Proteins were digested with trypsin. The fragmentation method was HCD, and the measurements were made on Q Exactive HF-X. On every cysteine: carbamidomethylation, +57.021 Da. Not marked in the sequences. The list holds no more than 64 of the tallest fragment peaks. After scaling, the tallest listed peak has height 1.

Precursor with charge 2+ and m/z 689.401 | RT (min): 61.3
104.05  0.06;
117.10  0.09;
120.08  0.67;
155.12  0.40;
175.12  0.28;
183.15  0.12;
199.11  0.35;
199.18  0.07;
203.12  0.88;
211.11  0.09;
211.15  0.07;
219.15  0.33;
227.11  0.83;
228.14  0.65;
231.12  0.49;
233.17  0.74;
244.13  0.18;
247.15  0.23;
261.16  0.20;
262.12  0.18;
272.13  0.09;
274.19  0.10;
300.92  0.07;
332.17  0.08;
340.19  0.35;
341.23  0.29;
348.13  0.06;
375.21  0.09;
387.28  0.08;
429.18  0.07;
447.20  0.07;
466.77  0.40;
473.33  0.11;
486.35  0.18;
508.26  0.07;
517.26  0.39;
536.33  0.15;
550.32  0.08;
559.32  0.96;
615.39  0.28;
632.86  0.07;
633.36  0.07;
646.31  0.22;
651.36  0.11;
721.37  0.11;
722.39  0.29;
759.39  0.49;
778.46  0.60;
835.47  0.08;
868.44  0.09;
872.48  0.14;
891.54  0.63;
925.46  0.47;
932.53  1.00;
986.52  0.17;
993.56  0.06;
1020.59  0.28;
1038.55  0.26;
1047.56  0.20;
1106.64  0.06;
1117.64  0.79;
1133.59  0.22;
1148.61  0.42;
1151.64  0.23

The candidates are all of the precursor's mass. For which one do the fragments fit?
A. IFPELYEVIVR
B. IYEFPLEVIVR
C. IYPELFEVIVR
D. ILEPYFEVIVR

The answer is A.

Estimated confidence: near certain
Peak identities:
- imm(F), 120.08
- y(1), 175.12
- a(2), 233.17
- b(2), 261.16
- y(2), 274.19
- PEL internal, 340.19
- y(3), 387.28
- y(4), 486.35
- y(9)-H2O++, 550.32
- y(9)++, 559.32
- y(5), 615.39
- y(10)++, 632.86
- y(10)++ 13C, 633.36
- y(6), 778.46
- y(7), 891.54
- y(8), 1020.59
- y(9), 1117.64
Probably mixed in: VMTDPIADFLTR [z=2] - b(2) 231.12, b(3) 332.17, b(4) 447.20, y(4) 536.33, y(5) 651.36, y(6) 722.39, y(7) 835.47, y(8) 932.53, y(9) 1047.56, y(10) 1148.61